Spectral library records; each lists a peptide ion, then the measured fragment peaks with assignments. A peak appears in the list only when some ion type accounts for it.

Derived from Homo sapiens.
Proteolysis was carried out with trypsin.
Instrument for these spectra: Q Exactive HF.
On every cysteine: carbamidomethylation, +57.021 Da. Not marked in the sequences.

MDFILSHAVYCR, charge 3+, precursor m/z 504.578
175.1192 37 y1
201.1228 7 internal LS
209.1030 17 internal HA
219.0802 28 a2
225.0989 25 internal SH
233.1644 46 internal FI-28
235.1071 46 internal DF-28
247.0741 40 b2
261.1583 19 internal FI
263.1026 57 internal DF
296.1337 12 internal SHA
338.1805 11 internal LSH
403.1923 13 y6^2+
498.2122 30 y3
597.2792 49 y4
668.3184 100 y5
892.4079 80 y7
1005.4925 52 y8
Certainty: 99%

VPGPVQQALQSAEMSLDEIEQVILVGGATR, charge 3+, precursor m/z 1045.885
175.1182 8 y1
201.0863 5 internal AE
245.0773 7 internal DE
276.1651 6 y2
288.1172 11 internal SAE
316.1499 5 internal SLD
358.1589 8 internal LDE
404.2247 20 y4
445.1912 6 internal SLDE
461.2457 100 y5
560.3144 46 y6
673.3980 43 y7
706.3894 7 b7
777.4233 16 b8
786.4813 47 y8
885.5514 24 y9
890.5070 24 b9
1013.6102 23 y10
1018.5659 31 b10
1087.5779 5 b11-18
1105.6033 8 b11
1142.6501 42 y11
1176.6313 17 b12
1255.7336 16 y12
1305.6788 21 b13
1436.7164 14 b14
1499.8119 20 y14
1505.7280 6 b15-18
1699.9045 6 y16
Certainty: 95%

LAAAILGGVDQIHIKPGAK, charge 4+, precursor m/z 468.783
147.1133 26 y1
157.1336 23 a2
185.1286 59 b2
199.1808 18 internal IL-28
201.1235 16 y2-17
214.1184 40 internal AAA
223.1557 18 internal IH-28
226.1189 8 internal PGA
227.1762 10 internal IL
244.0927 16 internal DQ
251.1505 28 internal IH
256.1656 95 b3
275.1711 10 y3
298.2132 8 internal AIL
299.2068 31 a4
327.2028 95 b4
354.2137 8 y4-18
369.2490 23 internal AAIL
372.2236 100 y4
412.2919 15 a5
440.2852 35 b5
500.3180 38 y5
553.8185 18 y10^2+
613.4027 24 y6
660.3690 25 y13^2+
750.4595 55 y7
863.5459 8 y8
Certainty: 99%

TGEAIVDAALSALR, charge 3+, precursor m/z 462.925
157.1336 13 internal AI-28
158.0924 7 y1-17
159.0763 19 b2
175.1189 26 y1
185.1288 9 internal AI
187.0709 8 internal GE
201.0872 9 internal EA
215.1028 10 internal VD
258.1067 15 internal GEA
271.1755 15 y2-17
288.1192 15 b3
288.2021 4 y2
341.1459 3 b4-18
343.1967 2 internal AALS
359.1559 30 b4
359.2392 19 y3
371.1916 2 internal GEAI
429.2454 3 y4-17
444.2441 13 a5
446.2714 100 y4
454.2314 4 b5-18
472.2397 18 b5
541.3466 4 y5-18
559.3563 59 y5
630.3942 25 y6
668.3195 3 b7-18
686.3334 11 b7
701.4326 12 y7
739.3596 3 b8-18
757.3692 6 b8
816.4588 14 y8
Certainty: 99%